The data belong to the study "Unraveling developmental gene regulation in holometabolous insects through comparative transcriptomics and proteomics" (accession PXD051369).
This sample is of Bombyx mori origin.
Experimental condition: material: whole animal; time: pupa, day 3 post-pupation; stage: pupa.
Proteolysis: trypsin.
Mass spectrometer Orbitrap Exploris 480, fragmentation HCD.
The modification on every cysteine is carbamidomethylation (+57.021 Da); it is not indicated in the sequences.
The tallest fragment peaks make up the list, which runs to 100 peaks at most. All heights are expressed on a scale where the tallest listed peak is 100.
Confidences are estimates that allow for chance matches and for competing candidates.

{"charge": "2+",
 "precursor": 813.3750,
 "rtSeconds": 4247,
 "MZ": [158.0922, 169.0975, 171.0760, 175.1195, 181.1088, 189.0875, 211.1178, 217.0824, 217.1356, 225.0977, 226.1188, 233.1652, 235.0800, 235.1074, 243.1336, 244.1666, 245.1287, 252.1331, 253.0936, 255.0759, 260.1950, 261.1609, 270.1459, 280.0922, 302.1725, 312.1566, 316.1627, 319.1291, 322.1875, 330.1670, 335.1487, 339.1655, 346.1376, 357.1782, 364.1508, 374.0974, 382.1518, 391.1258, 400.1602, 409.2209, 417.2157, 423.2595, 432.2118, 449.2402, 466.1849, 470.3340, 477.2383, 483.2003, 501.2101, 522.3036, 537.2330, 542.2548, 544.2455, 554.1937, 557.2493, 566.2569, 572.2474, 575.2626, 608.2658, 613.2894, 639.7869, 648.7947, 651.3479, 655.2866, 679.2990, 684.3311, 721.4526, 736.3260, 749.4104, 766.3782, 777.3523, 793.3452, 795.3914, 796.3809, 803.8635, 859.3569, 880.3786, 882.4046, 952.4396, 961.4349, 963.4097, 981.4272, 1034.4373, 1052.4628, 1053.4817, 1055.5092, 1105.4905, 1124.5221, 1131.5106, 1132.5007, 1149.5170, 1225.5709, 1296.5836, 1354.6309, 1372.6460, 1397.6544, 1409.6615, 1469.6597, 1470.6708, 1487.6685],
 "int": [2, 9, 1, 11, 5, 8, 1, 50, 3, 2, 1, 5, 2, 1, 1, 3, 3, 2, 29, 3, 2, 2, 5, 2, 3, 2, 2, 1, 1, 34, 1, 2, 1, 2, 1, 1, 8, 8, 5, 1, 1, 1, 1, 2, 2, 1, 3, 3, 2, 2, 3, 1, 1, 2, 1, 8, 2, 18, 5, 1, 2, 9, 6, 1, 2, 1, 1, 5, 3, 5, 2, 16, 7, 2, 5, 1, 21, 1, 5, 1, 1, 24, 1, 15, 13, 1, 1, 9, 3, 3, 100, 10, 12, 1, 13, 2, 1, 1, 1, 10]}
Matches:
1. SEIFPATSGGAAAMCR (99%)
PTMs: only the fixed ones | Formula: C67H108N20O23S2 | Calculated monoisotopic mass: 1624.7338 Da | Explained intensity: 65% | Backbone bonds with an ion: 13 of 15 | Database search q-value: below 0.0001 | Precursor neutral mass: 1624.735 Da | Residues the ladder does not order: S1-E2, A13-M14
Peak labels: y1-NH3 158.0922; internal PA 169.0975; y1 175.1195; a2 189.0875; b2 217.0824; internal FP-CO 217.1356; internal IF-CO 233.1652; internal EI 243.1336; internal FP 245.1287; internal PAT-H2O 252.1331; internal IF 261.1609; internal PAT 270.1459; a3 302.1725; b3-H2O 312.1566; b3 330.1670; y2 335.1487; internal PATS 357.1782; internal FPAT 417.2157; a4 449.2402; b4 477.2383; y4 537.2330; y12-H2O++ 566.2569; y12++ 575.2626; y5 608.2658; y13-H2O++ 639.7869; y13++ 648.7947; y6 679.2990; y7 736.3260; y8 793.3452; y9 880.3786; y10-H2O 963.4097; y10 981.4272; y11 1052.4628; y12-H2O 1131.5106; y12-NH3 1132.5007; y12 1149.5170; y13 1296.5836; y14 1409.6615
Probably co-isolated: HDFTATADDELSFR [z=2] - b2 253.0936; y2 322.1875; b3 400.1602; y3 409.2209; b4 501.2101; y4 522.3036; b5 572.2474; y5 651.3479; y6 766.3782; b8 859.3569; y8 952.4396; y9 1053.4817; y10 1124.5221; y11 1225.5709; y12 1372.6460; y13 1487.6685